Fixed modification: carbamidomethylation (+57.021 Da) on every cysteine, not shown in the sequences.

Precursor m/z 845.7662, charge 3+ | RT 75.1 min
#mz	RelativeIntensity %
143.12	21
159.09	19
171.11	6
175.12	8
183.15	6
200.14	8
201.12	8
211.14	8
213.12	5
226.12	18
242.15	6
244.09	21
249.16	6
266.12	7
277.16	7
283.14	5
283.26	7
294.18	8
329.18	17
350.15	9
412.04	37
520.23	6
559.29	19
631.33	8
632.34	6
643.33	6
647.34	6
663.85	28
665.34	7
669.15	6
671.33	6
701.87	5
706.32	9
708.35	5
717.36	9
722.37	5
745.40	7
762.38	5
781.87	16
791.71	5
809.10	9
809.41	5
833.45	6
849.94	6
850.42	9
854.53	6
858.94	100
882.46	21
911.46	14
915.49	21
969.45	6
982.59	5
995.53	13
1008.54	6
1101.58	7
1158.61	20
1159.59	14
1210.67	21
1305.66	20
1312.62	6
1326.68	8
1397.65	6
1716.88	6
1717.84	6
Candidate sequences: {"AGDIYWIPAGSVFYLHNTGLGQR": "90%"}
Modifications: none | Chemical formula: C118H171N31O32 | Error: +2.4 ppm
Peak labels: y16++ (858.94) | b3 (244.09) | y17++ (915.49) | y8 (882.46) | y11 (1305.66) | y10 (1158.61) | imm(W) (159.09) | PAG internal (226.12) | TGLG internal (329.18) | y9 (995.53) | y16-NH3++ (850.42) | b6 (706.32) | y1 (175.12) | y7 (745.40) | y16-H2O++ (849.94) | y18++ (1008.54) | b5 (520.23) | y16 (1716.88)

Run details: The sample was prepared from Arabidopsis thaliana. Conditions of this sample: strain: Columbia-0; material: germinating seeds; genotype: wild type; extract: total protein, chloroform/methanol precipitation, tryptic digest. Proteins were cut into peptides with trypsin. For these measurements the instrument was Q Exactive HF and fragmentation was done by HCD.